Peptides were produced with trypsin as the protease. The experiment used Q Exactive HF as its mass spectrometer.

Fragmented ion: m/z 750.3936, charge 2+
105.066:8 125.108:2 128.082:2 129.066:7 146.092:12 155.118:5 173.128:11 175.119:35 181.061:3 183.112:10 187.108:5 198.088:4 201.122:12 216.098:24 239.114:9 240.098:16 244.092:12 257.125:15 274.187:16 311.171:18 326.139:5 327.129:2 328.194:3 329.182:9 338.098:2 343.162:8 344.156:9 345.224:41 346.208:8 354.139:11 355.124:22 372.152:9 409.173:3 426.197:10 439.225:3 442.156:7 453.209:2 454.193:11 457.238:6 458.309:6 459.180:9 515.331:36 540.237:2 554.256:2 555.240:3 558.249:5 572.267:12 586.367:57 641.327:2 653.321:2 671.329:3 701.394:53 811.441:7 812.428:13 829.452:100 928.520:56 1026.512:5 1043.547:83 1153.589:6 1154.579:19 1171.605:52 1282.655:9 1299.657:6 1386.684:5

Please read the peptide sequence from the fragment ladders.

The uncharged mass of the precursor at m/z 750.3936 (2+) is 1498.773 Da.

y ions: C-terminus first, starting mass water plus a proton (19.018):
y1 175.119: +156.101 = R
y2 274.187: +99.068 = V
y3 345.224: +71.037 = A
y4 458.309: +113.085 = L/I
y5 515.331: +57.022 = G
y6 586.367: +71.036 = A
y7 701.394: +115.027 = D
y8 829.452: +128.058 = Q
y9 928.520: +99.068 = V
y10 1043.547: +115.027 = D
y11 1171.605: +128.058 = Q
y12 1299.657: +128.052 = Q
y13 1386.684: +87.027 = S
MH+ - last y ion: 113.10 = L/I

The b-ion series, read from the N-terminus, with a start of 1.007 (one proton):
b2 201.122: +200.115 = a gap, perhaps L/I + S, or T + V
b3 329.182: +128.060 = Q
b4 457.238: +128.056 = Q
b5 572.267: +115.029 = D
b6 671.329: +99.062 = V

LSQQDVQDAGIAVR, calculated mass 1498.774 Da, is the peptide that was matched. The ladders do not distinguish L from I.

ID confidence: secure, 99%
Assignments:
* 129.066 = internal AG
* 173.128 = a2
* 175.119 = y1
* 183.112 = b2-H2O
* 198.088 = internal SQ-H2O
* 201.122 = b2
* 216.098 = internal SQ
* 244.092 = internal QD
* 257.125 = internal QQ
* 274.187 = y2
* 311.171 = b3-H2O
* 328.194 = y3-NH3
* 329.182 = b3
* 343.162 = internal QDV
* 344.156 = internal SQQ
* 345.224 = y3
* 372.152 = internal QQD
* 439.225 = b4-H2O
* 457.238 = b4
* 458.309 = y4
* 459.180 = internal SQQD
* 515.331 = y5
* 554.256 = b5-H2O
* 555.240 = b5-NH3
* 572.267 = b5
* 586.367 = y6
* 641.327 = y12-H2O++
* 653.321 = b6-H2O
* 671.329 = b6
* 701.394 = y7
* 811.441 = y8-H2O
* 812.428 = y8-NH3
* 829.452 = y8
* 928.520 = y9
* 1026.512 = y10-NH3
* 1043.547 = y10
* 1153.589 = y11-H2O
* 1154.579 = y11-NH3
* 1171.605 = y11
* 1299.657 = y12
* 1386.684 = y13